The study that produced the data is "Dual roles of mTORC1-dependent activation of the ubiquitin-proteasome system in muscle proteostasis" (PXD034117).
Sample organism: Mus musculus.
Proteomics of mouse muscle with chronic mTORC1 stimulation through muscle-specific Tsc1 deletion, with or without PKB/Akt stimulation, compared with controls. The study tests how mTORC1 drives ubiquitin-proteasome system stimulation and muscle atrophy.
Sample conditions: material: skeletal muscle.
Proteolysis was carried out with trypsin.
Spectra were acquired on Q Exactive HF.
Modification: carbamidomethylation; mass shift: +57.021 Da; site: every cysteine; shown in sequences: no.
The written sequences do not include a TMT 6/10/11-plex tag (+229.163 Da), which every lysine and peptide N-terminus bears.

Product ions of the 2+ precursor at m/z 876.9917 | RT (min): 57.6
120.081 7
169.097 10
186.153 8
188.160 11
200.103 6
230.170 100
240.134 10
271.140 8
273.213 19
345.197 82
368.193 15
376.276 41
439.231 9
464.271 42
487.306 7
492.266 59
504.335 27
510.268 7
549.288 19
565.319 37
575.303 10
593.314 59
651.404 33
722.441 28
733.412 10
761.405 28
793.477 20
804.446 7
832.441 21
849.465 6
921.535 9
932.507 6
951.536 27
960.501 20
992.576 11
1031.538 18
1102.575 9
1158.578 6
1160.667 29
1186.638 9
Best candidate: DFTPAAQAAFQK
Reliability: 99%
Modified residues: only the fixed ones
Formula: C75[13C]8H127N17[15N]2O22
Calculated mass: 1751.9612 Da
Explained intensity: 88%
Bonds covered: 10 of 11
Annotation:
120.081 7 imm. F
169.097 10 PA internal
186.153 8 ?
188.160 11 ?
200.103 6 AQ internal
230.170 100 whole tag
240.134 10 PAA internal
271.140 8 AAQ internal
273.213 19 ?
345.197 82 b(1)
368.193 15 PAAQ internal
376.276 41 y(1)
439.231 9 PAAQA internal
464.271 42 a(2)
487.306 7 y(2)-NH3
492.266 59 b(2)
504.335 27 y(2)
510.268 7 PAAQAA internal
549.288 19 ?
565.319 37 a(3)
575.303 10 b(3)-H2O
593.314 59 b(3)
651.404 33 y(3)
722.441 28 y(4)
733.412 10 a(5)
761.405 28 b(5)
793.477 20 y(5)
804.446 7 a(6)
832.441 21 b(6)
849.465 6 ?
921.535 9 y(6)
932.507 6 a(7)
951.536 27 ?
960.501 20 b(7)
992.576 11 y(7)
1031.538 18 b(8)
1102.575 9 b(9)
1158.578 6 ?
1160.667 29 y(9)
1186.638 9 ?